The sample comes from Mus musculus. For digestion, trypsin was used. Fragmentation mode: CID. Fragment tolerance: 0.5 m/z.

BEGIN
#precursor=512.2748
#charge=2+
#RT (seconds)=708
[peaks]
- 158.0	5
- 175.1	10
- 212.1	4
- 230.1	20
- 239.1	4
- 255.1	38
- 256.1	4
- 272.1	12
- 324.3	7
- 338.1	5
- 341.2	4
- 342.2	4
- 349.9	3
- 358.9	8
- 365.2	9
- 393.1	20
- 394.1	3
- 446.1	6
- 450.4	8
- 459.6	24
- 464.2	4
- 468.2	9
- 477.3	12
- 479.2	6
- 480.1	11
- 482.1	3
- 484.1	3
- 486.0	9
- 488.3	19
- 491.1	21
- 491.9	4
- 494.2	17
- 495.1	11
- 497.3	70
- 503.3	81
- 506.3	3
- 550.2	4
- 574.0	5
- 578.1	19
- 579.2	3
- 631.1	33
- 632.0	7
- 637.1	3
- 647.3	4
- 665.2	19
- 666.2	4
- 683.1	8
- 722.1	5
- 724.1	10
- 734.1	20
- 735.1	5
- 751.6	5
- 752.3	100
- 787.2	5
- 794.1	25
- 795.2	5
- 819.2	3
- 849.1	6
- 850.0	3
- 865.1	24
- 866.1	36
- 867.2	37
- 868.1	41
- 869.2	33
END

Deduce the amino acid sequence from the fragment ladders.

Charge 2+ and m/z 512.2748 put the neutral mass of the precursor at 1022.535 Da.

y ladder as read from the C-terminus, with water plus a proton (19.018) as the base:
y1 175.1: +156.1 = R
y2 272.1: +97.0 = P
y3 358.9: +86.8 = S
y4 446.1: +87.2 = S
y6 631.1: +185.0 = a gap that may be A + N, or G + Q (this step gives no order)
The gap from the last y ion to the whole peptide (MH+) is 392.4, which corresponds to Y with the terminal +229.16

The b ladder begins at 1.007 (a proton) and is read from the N-terminus:
b1 393.1: +392.1 = Y with the terminal +229.16
b3 578.1: +185.0 = a gap that may be A + N, or G + Q (this step gives no order)
b4 665.2: +87.1 = S
b5 752.3: +87.1 = S
Subtract the last b ion from the whole peptide (MH+, less water): 253.2 = a gap that may be P + R (this step gives no order)

Together the steps give (+229.16)-Y[185.0]SSPR, with each open stretch written as its mass.

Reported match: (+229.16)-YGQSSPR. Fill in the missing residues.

Gap 185.0 -> GQ (185.080)
Whole peptide: calculated 1022.535 Da, measured 1022.535.

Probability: 0.99
Peaks accounted for: {"158.0": "y1-NH3", "175.1": "y1", "272.1": "y2", "341.2": "y3-H2O", "342.2": "y3-NH3", "358.9": "y3", "365.2": "a1", "393.1": "b1", "394.1": "b1 isotope", "446.1": "y4", "503.3": "parent-H2O++", "550.2": "a3", "578.1": "b3", "579.2": "b3 isotope", "631.1": "y6", "632.0": "y6 isotope", "647.3": "b4-H2O", "665.2": "b4", "666.2": "b4 isotope", "752.3": "b5"}